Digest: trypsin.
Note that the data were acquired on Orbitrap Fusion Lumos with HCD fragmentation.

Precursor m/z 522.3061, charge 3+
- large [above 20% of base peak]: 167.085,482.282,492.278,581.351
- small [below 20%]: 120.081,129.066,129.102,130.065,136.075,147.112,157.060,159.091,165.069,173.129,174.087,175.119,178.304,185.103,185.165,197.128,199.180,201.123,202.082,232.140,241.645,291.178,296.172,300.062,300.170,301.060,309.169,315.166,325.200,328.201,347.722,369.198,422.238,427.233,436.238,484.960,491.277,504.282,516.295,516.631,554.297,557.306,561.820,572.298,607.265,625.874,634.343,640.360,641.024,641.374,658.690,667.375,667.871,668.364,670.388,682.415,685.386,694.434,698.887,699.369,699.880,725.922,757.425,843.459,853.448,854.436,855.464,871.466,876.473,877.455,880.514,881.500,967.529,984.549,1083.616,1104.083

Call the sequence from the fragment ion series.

The precursor's neutral mass is 1563.896 Da, given m/z 522.3061 and charge 3+.

y ions, from the C-terminus, starting at water plus a proton (19.018):
y1 175.119: +156.101 = R
y2 232.140: +57.021 = G
y3 369.198: +137.058 = H
y4 482.282: +113.084 = L/I
y5 581.351: +99.069 = V
y6 694.434: +113.083 = L/I
y7 880.514: +186.080 = W
Gap from the last y ion to MH+: 684.39 = a gap that this step does not resolve

b ladder as read from the N-terminus, with a proton (1.007) as the base:
b2 202.082: +201.075 = maybe N + S; order not shown
b3 315.166: +113.084 = L/I
b5 572.298: +257.132 = maybe A + W, or E + K, or R + T; order not shown
b6 685.386: +113.088 = L/I
b7 871.466: +186.080 = W
b8 984.549: +113.083 = L/I
b9 1083.616: +99.067 = V

That gives [201.075 Da]L[257.132 Da]LWLVLHGR; these steps do not settle the rest. I and L are not distinguished.

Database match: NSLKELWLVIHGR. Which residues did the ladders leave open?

Gap 201.075 -> NS (201.075)
Gap 257.132 -> KE (257.138)
Its calculated mass is 1563.889 Da, and the precursor gives 1563.896.

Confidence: strong, 90%
Annotation: 159.091 [imm. W]; 173.129 [int(SL-CO)]; 174.087 [a2]; 175.119 [y1]; 185.103 [y3++]; 201.123 [int(SL)]; 202.082 [b2]; 232.140 [y2]; 241.645 [y4++]; 291.178 [y5++]; 300.170 [int(LW)]; 315.166 [b3]; 347.722 [y6++]; 369.198 [y3]; 427.233 [b7-H2O++]; 436.238 [b7++]; 482.282 [y4]; 516.295 [precursor-H2O+++]; 516.631 [precursor-NH3+++]; 554.297 [b5-H2O]; 557.306 [int(KELW)]; 561.820 [y9++]; 572.298 [b5]; 581.351 [y5]; 625.874 [y10++]; 668.364 [b6-NH3]; 682.415 [y11++]; 685.386 [b6]; 694.434 [y6]; 725.922 [y12++]; 853.448 [b7-H2O]; 854.436 [b7-NH3]; 871.466 [b7]; 880.514 [y7]; 967.529 [b8-NH3]; 984.549 [b8]; 1083.616 [b9]